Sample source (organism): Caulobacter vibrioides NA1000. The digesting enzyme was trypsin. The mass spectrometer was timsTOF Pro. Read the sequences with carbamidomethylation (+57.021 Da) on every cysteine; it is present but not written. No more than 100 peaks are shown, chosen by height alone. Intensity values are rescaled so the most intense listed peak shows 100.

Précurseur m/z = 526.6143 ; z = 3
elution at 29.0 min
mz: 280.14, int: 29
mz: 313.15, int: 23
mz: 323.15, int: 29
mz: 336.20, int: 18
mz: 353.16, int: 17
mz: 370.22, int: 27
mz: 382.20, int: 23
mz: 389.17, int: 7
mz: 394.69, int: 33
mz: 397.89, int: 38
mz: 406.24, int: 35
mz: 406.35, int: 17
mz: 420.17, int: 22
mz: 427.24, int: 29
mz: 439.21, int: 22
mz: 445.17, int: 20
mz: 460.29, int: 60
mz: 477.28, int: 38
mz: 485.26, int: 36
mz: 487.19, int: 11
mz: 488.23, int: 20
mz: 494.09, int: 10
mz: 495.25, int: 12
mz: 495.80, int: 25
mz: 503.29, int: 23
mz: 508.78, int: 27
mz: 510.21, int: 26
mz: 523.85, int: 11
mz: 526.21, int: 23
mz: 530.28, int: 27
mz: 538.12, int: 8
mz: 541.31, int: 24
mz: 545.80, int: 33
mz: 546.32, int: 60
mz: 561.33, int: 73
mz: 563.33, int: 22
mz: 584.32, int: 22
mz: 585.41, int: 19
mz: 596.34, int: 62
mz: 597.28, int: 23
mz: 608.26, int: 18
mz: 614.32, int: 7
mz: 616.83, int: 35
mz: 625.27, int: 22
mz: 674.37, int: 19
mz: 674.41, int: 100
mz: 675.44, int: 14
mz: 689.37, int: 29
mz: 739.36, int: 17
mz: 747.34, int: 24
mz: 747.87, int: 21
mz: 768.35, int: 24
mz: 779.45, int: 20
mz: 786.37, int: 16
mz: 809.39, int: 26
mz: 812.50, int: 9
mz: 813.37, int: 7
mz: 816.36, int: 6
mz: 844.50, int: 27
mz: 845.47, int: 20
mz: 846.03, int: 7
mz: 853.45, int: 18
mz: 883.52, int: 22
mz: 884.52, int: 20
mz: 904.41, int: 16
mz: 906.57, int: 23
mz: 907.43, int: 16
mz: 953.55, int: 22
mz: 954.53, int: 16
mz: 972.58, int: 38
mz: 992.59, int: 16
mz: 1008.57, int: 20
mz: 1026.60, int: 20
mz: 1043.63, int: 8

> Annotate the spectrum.
460.29 is y4+, 561.33 is y5+ +T, 674.41 is y6+ +L, 406.24 is y7++ +H, 953.55 is y9+ +AA, 477.28 is y9++, 545.80 is y10++ +H, 596.34 is y11++ +T, 397.89 is y11+++, 689.37 is y12++ +W, 625.27 is b5+, 904.41 is b8+ +AAH

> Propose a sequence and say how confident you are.
1. AEWTHAAHLTATLR - secure